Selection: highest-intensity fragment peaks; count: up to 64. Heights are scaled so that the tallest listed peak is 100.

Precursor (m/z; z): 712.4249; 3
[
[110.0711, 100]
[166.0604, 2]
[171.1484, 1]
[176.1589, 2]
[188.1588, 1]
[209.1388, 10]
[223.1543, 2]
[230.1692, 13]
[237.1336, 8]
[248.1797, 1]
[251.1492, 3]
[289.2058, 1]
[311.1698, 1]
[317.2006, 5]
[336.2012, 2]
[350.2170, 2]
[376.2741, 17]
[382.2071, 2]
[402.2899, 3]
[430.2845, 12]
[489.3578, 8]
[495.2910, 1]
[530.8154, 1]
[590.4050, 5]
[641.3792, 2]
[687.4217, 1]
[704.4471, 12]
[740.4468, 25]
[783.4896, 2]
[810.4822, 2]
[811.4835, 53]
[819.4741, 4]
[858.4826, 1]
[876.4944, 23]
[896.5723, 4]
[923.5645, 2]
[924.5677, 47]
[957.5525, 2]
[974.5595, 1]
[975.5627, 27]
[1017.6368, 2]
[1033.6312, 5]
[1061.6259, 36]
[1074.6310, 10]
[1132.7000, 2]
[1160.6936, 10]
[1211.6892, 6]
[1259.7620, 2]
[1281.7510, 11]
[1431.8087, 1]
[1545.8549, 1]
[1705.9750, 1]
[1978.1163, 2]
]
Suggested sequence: (+229.16)-SLPGGVAIHVVGDNTLK(+229.16)
ID confidence: 0.99
Modified residues: a TMT 6/10/11-plex tag on the N-terminus and a TMT 6/10/11-plex tag on K17
Molecular formula: C90[13C]8H165N23[15N]2O27
Theoretical neutral mass: 2134.2516 Da
Mass error: +0.6 ppm
Share of listed intensity explained: 94%
Bond coverage: 14 of 16
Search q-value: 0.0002
Observed mass: 2134.253 Da
Order taken from the database: P3-G5
Ion assignments: y1 (376.2741); y2 (489.3578); y3 (590.4050); y4 (704.4471); y5 (819.4741); y6 (876.4944); y7 (975.5627); y8 (1074.6310); y9 (1211.6892); y15 (1705.9750); b1 (317.2006); b2 (430.2845); b5 (641.3792); b6 (740.4468); b7 (811.4835); b8 (924.5677); b9 (1061.6259); b10 (1160.6936); b11 (1259.7620); b13 (1431.8087); b14 (1545.8549); y4-NH3 (687.4217); y6-H2O (858.4826); y7-H2O (957.5525); a1 (289.2058); a2 (402.2899); a7 (783.4896); a8 (896.5723); a9 (1033.6312); a10 (1132.7000); int. HV-CO (209.1388); int. IH-CO (223.1543); int. HV (237.1336); int. IH (251.1492); int. PGGV (311.1698); int. HVV (336.2012); int. IHV (350.2170); int. PGGVA (382.2071); int. PGGVAI (495.2910); Imm-H (110.0711); whole tag (230.1692)

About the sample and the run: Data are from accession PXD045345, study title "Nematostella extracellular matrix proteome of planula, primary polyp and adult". Sampled organism(s): Nematostella vectensis. Sample conditions: material: decellularized mesoglea (extracellular matrix). Protease used: trypsin. The instrument was Q Exactive.